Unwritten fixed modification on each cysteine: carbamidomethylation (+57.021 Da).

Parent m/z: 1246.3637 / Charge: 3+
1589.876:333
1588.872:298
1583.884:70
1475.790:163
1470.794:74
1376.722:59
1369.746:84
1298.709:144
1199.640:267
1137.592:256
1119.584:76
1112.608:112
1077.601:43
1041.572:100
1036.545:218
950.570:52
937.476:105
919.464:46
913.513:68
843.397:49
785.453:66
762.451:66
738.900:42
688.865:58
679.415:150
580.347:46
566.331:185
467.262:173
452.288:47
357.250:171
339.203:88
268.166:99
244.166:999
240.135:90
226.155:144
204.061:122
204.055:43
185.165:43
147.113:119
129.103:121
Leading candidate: [Carbamyl]-IHPSTASTVVTPAAVLPGLAQVITAVSAQQNSNLIPK, 99%
Formula: C165H278N46O52
Theoretical neutral mass: 3736.0523 Da
Intensity explained: 89%
Measured neutral mass: 3736.069 Da
Order taken from the database: I1-V9, P12-A14, P17-V22, N31-L34
Annotated peaks: y1 147.113, y2 244.166, y3 357.250, y7 785.453, y8 913.513, y9 1041.572, y10 1112.608, y11 1199.640, y12 1298.709, y13 1369.746, y14 1470.794, y15 1583.884, b9 937.476, b10 1036.545, b11 1137.592, b14 1376.722, b14²⁺ 688.865, b15 1475.790, b16 1588.872, b22²⁺ 1077.601, y2-H2O 226.155, b9-H2O 919.464, b11-H2O 1119.584, a1 129.103, internal-PAA 240.135, internal-LPG 268.166, internal-PAAV 339.203, internal-PAAVL 452.288, internal-PGLAQ 467.262, internal-PGLAQV 566.331, b16 iso1 1589.876

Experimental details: Taxon: Homo sapiens. The peptides result from digestion with trypsin. Fragmentation method: HCD.